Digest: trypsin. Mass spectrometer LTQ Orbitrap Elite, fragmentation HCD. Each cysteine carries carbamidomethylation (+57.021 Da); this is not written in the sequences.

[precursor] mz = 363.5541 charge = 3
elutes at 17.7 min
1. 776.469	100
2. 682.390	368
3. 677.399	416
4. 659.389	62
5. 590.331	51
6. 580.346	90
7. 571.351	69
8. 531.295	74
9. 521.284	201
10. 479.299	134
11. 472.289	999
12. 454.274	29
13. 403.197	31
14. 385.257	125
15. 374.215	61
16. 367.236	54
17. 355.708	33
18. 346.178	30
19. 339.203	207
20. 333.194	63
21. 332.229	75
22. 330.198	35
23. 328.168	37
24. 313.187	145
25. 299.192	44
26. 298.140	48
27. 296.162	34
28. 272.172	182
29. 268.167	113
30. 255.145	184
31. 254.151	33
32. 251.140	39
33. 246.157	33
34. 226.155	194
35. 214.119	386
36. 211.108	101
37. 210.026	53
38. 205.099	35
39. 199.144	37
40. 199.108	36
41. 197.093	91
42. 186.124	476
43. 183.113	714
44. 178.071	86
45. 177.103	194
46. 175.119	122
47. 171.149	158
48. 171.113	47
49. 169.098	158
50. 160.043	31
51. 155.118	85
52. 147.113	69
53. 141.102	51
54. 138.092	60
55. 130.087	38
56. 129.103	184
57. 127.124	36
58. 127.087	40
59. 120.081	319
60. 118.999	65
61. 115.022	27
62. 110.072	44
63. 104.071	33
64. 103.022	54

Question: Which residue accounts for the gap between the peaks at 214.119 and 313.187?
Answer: For a gap of 99.068, the match is valine (V), with residue mass 99.068.

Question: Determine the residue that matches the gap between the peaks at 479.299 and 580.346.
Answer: The difference is 101.047, which corresponds to threonine (T), residue mass 101.048.

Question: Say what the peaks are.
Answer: 147.113 is y1 +K | 332.229 is y3 +GK | 479.299 is y4 +F | 580.346 is y5 +T | 677.399 is y6 +P | 339.203 is y6^2 | 776.469 is y7 +V | 214.119 is b2 +VN | 313.187 is b3 +V | 129.103 is y1-H2O | 130.087 is y1-NH3 | 659.389 is y6-H2O | 330.198 is y6-H2O^2 | 197.093 is b2-NH3 | 296.162 is b3-NH3 | 186.124 is a2 | 328.168 is internal PTF-H2O | 333.194 is internal FGK | 346.178 is internal PTF | 403.197 is internal PTFG | 531.295 is internal PTFGK | 120.081 is immonium F

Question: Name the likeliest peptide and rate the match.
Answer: VNVVPTFGKK
P(correct): 99%

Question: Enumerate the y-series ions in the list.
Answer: y1, y3, y4, y5, y6 and y7.

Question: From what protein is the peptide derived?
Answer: Ubiquitin-like FUBI-ribosomal protein eS30 fusion protein (FAU, P62861), residues 117 to 126.